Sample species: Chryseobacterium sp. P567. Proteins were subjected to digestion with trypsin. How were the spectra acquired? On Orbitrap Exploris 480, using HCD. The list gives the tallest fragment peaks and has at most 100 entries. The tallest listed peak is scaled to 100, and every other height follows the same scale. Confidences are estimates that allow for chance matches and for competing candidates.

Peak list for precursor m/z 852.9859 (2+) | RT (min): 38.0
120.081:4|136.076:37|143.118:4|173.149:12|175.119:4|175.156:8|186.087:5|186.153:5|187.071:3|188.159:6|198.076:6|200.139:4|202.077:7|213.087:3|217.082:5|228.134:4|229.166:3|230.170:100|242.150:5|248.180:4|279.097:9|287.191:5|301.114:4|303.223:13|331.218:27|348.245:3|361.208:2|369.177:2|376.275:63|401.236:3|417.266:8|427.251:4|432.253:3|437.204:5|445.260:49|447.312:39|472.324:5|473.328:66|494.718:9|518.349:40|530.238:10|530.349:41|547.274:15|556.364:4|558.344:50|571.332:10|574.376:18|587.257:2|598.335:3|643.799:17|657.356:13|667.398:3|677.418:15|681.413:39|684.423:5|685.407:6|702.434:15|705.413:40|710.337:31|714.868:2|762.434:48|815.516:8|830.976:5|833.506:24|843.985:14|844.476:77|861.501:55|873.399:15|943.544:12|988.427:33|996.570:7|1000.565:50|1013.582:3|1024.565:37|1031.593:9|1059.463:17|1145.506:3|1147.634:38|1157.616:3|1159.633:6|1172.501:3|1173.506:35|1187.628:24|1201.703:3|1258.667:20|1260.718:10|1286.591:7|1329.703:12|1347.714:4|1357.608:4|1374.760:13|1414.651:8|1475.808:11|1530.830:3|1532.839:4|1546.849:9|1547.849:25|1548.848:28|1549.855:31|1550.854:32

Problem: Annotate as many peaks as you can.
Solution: tag ion (230.170); y5 (844.476); y1 (376.275); b6 (861.501); b3 (558.344); y7 (1000.565); b2 (445.260); b5 (762.434); a3 (530.349); b4 (705.413); y3 (518.349); y2 (447.312); y4 (681.413); y8 (1147.634); Imm-Y (136.076); b7 (1024.565); b1 (331.218); b8 (1187.628); a6 (833.506); b9 (1258.667); a4 (677.418); prec-H2O++ (843.985); a1 (303.223); y10 (1374.760); y6 (943.544); b10 (1329.703); y9 (1260.718); a2 (417.266); a7 (996.570); a8 (1159.633); int. NL-CO (200.139); int. NL (228.134); Imm-F (120.081); b2-H2O (427.251)

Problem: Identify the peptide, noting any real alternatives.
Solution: {"[TMT6plex]-TNLFGVYYAAK[TMT6plex]": "almost certain"}

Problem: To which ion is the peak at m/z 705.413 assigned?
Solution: You are looking at b4 at m/z 705.413, which corresponds to the first 4 residues (TNLF), charge 1+.

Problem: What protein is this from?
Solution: 3-ketoacyl-ACP reductase (EG352_20690, A0AAD0YZP6, Chryseobacterium indologenes), residues 112 to 122; it is shared, with other genes numbering 5.

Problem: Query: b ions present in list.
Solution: b1, b2, b3, b4, b5, b6, b7, b8, b9 and b10.

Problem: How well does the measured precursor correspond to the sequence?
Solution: The computed m/z is 852.9899; the error is therefore -4.7 ppm.